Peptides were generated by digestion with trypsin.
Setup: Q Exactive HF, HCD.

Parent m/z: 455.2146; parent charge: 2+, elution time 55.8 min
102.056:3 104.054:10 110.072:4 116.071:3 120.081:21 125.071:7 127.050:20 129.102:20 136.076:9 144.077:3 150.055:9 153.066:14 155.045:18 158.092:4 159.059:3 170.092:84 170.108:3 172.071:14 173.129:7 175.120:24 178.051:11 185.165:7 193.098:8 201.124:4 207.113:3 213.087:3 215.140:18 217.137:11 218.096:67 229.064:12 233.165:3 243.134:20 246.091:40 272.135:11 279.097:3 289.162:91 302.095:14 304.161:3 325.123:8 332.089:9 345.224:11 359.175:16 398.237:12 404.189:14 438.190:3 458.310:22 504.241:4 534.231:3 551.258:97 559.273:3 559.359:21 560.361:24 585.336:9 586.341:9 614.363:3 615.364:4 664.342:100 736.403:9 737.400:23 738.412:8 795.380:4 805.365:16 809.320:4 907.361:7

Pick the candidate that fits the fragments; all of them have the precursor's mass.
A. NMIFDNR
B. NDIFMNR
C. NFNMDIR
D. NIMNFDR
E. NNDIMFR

A; NMIFDNR. Matching the b and y ions to the spectrum gives 8 for A, 3 for B, 2 for C, 4 for D and 2 for E.

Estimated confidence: 0.99
Annotated peaks: 175.120 [y1 +R]; 289.162 [y2 +N]; 404.189 [y3 +D]; 551.258 [y4 +F]; 664.342 [y5 +I]; 795.380 [y6 +M]; 246.091 [b2 +NM]; 359.175 [b3 +I]; 158.092 [y1-NH3]; 272.135 [y2-NH3]; 534.231 [y4-NH3]; 229.064 [b2-NH3]; 218.096 [a2]; 104.054 [Imm-M]; 120.081 [Imm-F]